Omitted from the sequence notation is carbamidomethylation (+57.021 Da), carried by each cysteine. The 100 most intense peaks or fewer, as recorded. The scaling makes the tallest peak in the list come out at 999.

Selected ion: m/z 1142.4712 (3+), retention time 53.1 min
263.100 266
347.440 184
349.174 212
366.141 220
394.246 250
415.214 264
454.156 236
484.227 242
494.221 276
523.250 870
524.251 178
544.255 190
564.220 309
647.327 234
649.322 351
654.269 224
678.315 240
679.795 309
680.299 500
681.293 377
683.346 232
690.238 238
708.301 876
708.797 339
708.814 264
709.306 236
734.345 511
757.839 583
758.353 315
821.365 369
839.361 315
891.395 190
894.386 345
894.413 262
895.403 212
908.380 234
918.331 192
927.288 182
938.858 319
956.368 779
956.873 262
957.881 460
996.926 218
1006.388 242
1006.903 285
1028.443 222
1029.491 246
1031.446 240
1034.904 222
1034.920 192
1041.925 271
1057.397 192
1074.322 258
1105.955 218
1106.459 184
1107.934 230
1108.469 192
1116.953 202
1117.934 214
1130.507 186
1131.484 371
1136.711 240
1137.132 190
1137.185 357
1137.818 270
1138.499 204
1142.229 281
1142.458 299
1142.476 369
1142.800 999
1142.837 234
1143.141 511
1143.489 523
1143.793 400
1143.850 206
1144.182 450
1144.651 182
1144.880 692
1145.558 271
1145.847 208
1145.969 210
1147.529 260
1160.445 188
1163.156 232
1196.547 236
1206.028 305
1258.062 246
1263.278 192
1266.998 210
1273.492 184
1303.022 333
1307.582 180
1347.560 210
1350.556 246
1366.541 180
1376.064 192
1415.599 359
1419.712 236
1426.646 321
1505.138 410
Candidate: ATEDFLGSSSGYSSEDDYVGYSDVDQQSSSSR (fairly high)
Modified residues: none | Elemental formula: C141H205N37O63 | Monoisotopic mass: 3424.3975 Da | Matched intensity: 28% | Bonds covered: 13 of 31 | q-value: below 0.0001 | Organism: Homo sapiens | Precursor neutral mass: 3424.392 Da
Assigned peaks: 708.301 is y(13)++, 523.250 is y(5), 757.839 is y(14)++, 734.345 is b(7), 680.299 is y(12)++ 13C, 1505.138 is y(28)++, 821.365 is b(8), 1142.476 is p+++, 1415.599 is y(13), 894.386 is y(8), 708.797 is y(13)++ 13C, 1303.022 is y(24)++, 839.361 is y(15)++, 564.220 is b(5), 679.795 is y(12)++, 709.306 is y(13)++ 13C2, 908.380 is b(9), 1105.955 is y(20)++, 1108.469 is y(10), 1106.459 is y(20)++ 13C, 1366.541 is y(26)-NH3++, 524.251 is y(5) 13C

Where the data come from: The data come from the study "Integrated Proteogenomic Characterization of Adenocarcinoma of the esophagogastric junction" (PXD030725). Species of origin: Homo sapiens. Cleavage enzyme: trypsin. Recorded on autoflex.